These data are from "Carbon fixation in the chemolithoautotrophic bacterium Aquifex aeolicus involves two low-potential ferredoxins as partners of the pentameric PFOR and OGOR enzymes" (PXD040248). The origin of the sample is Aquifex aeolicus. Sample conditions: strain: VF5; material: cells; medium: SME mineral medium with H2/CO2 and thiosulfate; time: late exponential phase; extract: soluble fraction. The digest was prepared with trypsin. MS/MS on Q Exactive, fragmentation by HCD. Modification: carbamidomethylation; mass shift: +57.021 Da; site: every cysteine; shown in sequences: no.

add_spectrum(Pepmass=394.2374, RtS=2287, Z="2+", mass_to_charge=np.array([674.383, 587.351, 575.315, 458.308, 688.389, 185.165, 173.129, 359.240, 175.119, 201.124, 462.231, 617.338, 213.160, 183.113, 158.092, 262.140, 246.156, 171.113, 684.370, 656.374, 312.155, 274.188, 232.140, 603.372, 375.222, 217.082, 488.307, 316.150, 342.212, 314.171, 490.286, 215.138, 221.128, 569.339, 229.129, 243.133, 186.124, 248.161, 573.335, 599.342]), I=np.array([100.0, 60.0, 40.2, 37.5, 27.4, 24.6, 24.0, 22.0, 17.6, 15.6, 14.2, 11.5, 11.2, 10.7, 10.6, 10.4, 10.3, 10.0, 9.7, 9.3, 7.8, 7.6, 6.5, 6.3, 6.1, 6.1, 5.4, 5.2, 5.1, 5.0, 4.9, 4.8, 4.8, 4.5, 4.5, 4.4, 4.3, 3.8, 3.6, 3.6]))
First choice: LSEVIAR
Estimated probability: 0.98
Calculated mass: 786.4600 Da
Precursor error: +0.4 ppm
Cleavages seen: 6 of 6
Order taken from the database: none
Peak assignments: 158.092 y1-17, 173.129 a2, 175.119 y1, 183.113 b2-18, 185.165 int(VI-28), 201.124 b2, 213.160 int(VI), 217.082 int(SE), 229.129 y2-17, 246.156 y2, 312.155 b3-18, 316.150 int(SEV), 342.212 y3-17, 359.240 y3, 458.308 y4, 569.339 y5-18, 587.351 y5, 656.374 y6-18, 674.383 y6